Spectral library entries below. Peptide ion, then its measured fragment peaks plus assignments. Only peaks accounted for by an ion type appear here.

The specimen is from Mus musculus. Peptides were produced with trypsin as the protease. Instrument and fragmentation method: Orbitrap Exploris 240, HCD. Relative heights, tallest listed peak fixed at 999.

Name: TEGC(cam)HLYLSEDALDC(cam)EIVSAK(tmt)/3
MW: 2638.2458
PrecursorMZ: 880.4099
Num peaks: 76
110.070 54 imm. H
133.041 92 imm. C(cam)
136.074 34 imm. Y
157.131 26 internal AL-CO
159.074 35 internal SA
185.126 27 internal AL
187.068 41 internal EG
189.084 21 internal SE-CO
199.068 62 internal SE-H2O
201.120 30 internal LS
203.099 64 a2
217.079 59 internal SE
227.063 15 internal ED-H2O
229.115 32 internal LD
230.167 148 tag ion
231.094 58 b2
245.073 26 internal ED
248.066 23 internal DC(cam)-CO
251.146 15 internal HL
262.082 46 internal C(cam)E-CO
276.061 94 internal DC(cam)
277.151 17 internal LY
290.076 124 internal C(cam)E
300.151 32 internal DAL
314.093 81 internal SED-H2O
316.109 23 internal EDA
332.104 120 internal SED
355.113 42 internal GC(cam)H
376.270 345 y1
389.143 17 internal LDC(cam)
403.139 40 internal SEDA
403.158 33 internal C(cam)EI
405.101 94 internal DC(cam)E
411.177 16 internal C(cam)HL
415.175 19 internal DALD
445.186 32 internal LSED
447.306 378 y2
468.195 40 internal GC(cam)HL
516.326 30 y3-H2O
518.184 27 internal LDC(cam)E
522.227 14 b9-H2O^2
534.336 999 y3
557.205 80 a5
567.189 29 b5-H2O
585.199 124 b5
615.394 32 y4-H2O
633.403 888 y4
644.259 38 b11-H2O^2
653.264 137 b11^2
670.287 102 a6
679.776 25 b12-H2O^2
680.273 54 b6-H2O
688.782 30 b12^2
698.280 288 b6
746.484 229 y5
833.346 74 a7
843.331 38 b7-H2O
857.515 19 y6-H2O
861.341 318 b7
875.524 80 y6
946.428 40 a8
956.416 30 b8-H2O
974.423 251 b8
1035.553 50 y7
1043.442 49 b9-H2O
1061.454 76 b9
1150.577 53 y8
1172.484 29 b10-H2O
1190.495 46 b10
1287.505 18 b11-H2O
1305.519 141 b11
1348.560 17 a12
1358.542 26 b12-H2O
1376.555 157 b12
1489.636 31 b13
1604.662 37 b14
Assignment confidence: near certain

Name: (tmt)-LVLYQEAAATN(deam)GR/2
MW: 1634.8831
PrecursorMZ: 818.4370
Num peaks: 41
112.085 49 imm. R-NH3
136.074 91 imm. Y
158.090 55 y1-NH3
173.090 16 internal AT
175.116 120 y1
215.111 69 y2-NH3
230.166 609 tag ion
232.137 999 y2
240.095 16 internal QE-H2O
258.105 26 internal QE
274.099 16 internal TN(deam)G
292.125 41 internal YQ
315.254 193 a1
329.152 42 y3-H2O
330.136 42 y3-NH3
343.249 357 b1
347.162 192 y3
414.321 75 a2
431.183 39 y4-NH3
442.316 335 b2
448.208 27 y4
502.215 16 y5-NH3
519.243 31 y5
527.405 58 a3
555.398 380 b3
590.280 33 y6
661.316 90 y7
690.466 31 a4
718.458 187 b4
846.515 129 b5
901.387 30 y9-NH3
918.411 32 y9
975.553 147 b6
1046.589 100 b7
1063.462 17 y10-H2O
1081.470 126 y10
1117.624 70 b8
1188.664 45 b9
1194.556 135 y11
1293.624 129 y12
1404.736 39 b11
Assignment confidence: near certain

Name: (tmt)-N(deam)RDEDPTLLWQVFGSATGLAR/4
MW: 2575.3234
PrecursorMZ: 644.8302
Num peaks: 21
120.079 776 imm. F
159.089 999 imm. W
175.116 152 y1
230.166 327 tag ion
315.140 80 internal WQ
430.695 451 b5^2
517.303 135 y5
529.743 278 b7^2
577.279 162 b8-H2O^2
586.284 536 b8^2
588.334 203 y6
642.824 691 b9^2
675.367 178 y7
732.386 564 y8
735.865 178 b10^2
736.364 223 b10^2 iso1
799.890 213 b11^2
800.391 251 b11^2 iso1
860.380 347 b5
879.451 473 y9
880.456 480 y9 iso1
Assignment confidence: very likely